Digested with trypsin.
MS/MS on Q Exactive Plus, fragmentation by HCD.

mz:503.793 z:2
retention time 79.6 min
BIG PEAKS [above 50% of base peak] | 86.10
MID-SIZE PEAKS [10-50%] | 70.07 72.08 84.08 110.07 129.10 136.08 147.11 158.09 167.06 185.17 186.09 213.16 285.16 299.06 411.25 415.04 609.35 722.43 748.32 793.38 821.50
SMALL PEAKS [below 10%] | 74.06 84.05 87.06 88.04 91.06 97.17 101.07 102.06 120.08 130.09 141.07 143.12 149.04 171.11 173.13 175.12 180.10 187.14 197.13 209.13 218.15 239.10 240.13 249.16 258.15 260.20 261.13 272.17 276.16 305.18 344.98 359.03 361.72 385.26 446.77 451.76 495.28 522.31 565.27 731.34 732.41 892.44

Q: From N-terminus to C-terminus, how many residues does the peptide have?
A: Its length is 9 residues.

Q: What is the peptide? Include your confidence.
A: NAVLSHLPR
Posterior probability: 99%

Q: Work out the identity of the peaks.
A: 70.07 immonium P, 72.08 immonium V, 86.10 immonium L/I, 87.06 a1, 110.07 immonium H, 143.12 int(AV-CO), 158.09 a2, 171.11 int(AV), 175.12 y1, 185.17 int(VL-CO), 186.09 b2, 213.16 int(VL), 272.17 y2, 285.16 b3, 305.18 y5 2+, 361.72 y6 2+, 385.26 y3, 411.25 y7 2+, 446.77 y8 2+, 495.28 prec-NH3 2+, 522.31 y4, 609.35 y5, 722.43 y6, 821.50 y7

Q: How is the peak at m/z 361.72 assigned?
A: The annotation at m/z 361.72 is y6 2+, which stands for the last 6 residues (LSHLPR), charge 2+.